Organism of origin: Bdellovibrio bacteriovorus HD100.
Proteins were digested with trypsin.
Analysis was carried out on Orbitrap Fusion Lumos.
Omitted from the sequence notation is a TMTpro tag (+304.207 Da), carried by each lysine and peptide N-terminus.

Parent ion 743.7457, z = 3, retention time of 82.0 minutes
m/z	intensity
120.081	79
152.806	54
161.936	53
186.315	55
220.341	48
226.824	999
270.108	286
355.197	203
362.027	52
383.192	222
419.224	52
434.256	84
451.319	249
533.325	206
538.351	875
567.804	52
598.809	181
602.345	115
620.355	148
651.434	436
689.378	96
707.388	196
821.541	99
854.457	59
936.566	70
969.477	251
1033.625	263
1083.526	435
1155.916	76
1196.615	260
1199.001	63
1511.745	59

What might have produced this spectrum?
EVSSFDNLPDGLISK
Est. probability: 0.99

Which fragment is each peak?
120.081 is immonium F | 270.108 is int. PDG | 383.192 is int. LPDG | 434.256 is b1+ | 451.319 is y1+ | 533.325 is b2+ | 538.351 is y2+ | 602.345 is b3-H2O+ | 620.355 is b3+ | 651.434 is y3+ | 689.378 is b4-H2O+ | 707.388 is b4+ | 821.541 is y5+ | 854.457 is b5+ | 936.566 is y6+ | 969.477 is b6+ | 1033.625 is y7+ | 1083.526 is b7+ | 1196.615 is b8+

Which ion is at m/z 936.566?
The annotation at m/z 936.566 is y6+, which stands for the last 6 residues (DGLISK), charge 1+.

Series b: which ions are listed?
b1, b2, b3, b4, b5, b6, b7 and b8.

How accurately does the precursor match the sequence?
Theory gives m/z 743.7468; the error is then -1.5 ppm.